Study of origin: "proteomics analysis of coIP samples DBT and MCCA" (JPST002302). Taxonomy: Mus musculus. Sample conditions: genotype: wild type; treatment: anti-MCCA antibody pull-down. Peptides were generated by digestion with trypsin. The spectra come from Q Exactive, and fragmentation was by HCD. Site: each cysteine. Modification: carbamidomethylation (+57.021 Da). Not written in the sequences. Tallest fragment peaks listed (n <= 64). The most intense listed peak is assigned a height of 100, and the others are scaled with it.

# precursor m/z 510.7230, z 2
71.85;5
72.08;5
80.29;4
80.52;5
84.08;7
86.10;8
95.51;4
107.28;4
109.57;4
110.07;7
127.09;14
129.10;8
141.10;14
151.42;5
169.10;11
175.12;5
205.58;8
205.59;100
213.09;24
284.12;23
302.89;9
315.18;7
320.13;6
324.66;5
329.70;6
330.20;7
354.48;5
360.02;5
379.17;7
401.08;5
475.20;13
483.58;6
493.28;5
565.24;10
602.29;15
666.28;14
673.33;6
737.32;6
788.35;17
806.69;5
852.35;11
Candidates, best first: {"APDATADM(+15.99)GR": "99%"}
Molecular formula: C39H65N13O17S
Calculated monoisotopic mass: 1019.4342 Da
Precursor error: -2.7 ppm
Peak annotations: 141.10 a2, 169.10 b2, 175.12 y1, 284.12 b3, 315.18 y3-CH4SO, 379.17 y3, 475.20 y9 2+, 565.24 y5, 602.29 y6-CH4SO, 666.28 y6, 673.33 y7-CH4SO, 737.32 y7, 788.35 y8-CH4SO, 852.35 y8